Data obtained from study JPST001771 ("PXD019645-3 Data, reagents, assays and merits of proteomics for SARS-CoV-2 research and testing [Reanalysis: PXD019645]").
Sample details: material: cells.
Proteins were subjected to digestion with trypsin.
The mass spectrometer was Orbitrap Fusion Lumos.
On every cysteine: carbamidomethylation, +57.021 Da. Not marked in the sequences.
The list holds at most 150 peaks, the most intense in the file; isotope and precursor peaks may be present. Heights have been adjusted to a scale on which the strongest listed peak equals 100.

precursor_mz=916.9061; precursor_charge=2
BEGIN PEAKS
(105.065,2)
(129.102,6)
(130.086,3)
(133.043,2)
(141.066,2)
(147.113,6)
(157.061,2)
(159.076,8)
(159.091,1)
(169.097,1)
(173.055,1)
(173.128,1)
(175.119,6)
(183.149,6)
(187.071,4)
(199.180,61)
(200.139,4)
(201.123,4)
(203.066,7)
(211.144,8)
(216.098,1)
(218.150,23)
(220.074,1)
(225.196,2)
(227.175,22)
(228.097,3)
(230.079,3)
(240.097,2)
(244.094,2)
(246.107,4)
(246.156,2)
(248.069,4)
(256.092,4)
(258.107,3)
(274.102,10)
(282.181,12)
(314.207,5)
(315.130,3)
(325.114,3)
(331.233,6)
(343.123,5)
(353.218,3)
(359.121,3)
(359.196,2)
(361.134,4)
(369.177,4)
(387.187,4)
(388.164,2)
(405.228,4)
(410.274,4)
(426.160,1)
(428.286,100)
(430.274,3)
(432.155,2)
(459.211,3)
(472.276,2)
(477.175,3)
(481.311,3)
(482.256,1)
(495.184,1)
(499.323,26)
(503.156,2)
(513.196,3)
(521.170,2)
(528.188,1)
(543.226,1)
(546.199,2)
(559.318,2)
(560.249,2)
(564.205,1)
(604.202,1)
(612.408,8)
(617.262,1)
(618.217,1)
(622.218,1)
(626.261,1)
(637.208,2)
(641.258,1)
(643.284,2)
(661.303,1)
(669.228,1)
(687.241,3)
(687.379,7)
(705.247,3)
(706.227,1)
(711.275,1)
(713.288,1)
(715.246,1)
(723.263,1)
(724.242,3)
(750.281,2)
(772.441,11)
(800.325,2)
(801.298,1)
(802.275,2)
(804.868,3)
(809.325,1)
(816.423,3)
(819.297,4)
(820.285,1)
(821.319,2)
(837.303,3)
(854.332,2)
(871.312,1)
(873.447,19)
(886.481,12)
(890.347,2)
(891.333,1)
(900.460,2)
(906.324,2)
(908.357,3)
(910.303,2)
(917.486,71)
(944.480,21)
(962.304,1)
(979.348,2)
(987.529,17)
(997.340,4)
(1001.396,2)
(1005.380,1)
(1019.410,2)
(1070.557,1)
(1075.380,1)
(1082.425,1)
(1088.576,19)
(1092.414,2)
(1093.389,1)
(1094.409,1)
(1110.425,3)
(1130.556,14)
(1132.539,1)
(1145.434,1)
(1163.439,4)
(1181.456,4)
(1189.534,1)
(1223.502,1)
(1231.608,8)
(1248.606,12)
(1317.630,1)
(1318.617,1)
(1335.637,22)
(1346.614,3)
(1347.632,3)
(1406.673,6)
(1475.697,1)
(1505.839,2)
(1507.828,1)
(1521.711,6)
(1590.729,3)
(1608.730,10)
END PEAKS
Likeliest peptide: DGGEQDTWAGEGAEALAR
Match confidence: 0.90
Runners-up: none
Modifications: none | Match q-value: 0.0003 | Observed mass: 1831.798 Da
Interpreted peaks: 159.09 is immonium W, 173.06 is b(2), 175.12 is y(1), 230.08 is b(3), 246.16 is y(2), 359.12 is b(4), 430.27 is y(4), 559.32 is y(5), 687.38 is y(7), 816.42 is y(8), 871.31 is b(8)-H2O, 873.45 is y(9), 944.48 is y(10), 1130.56 is y(11), 1231.61 is y(12), 1346.61 is y(13)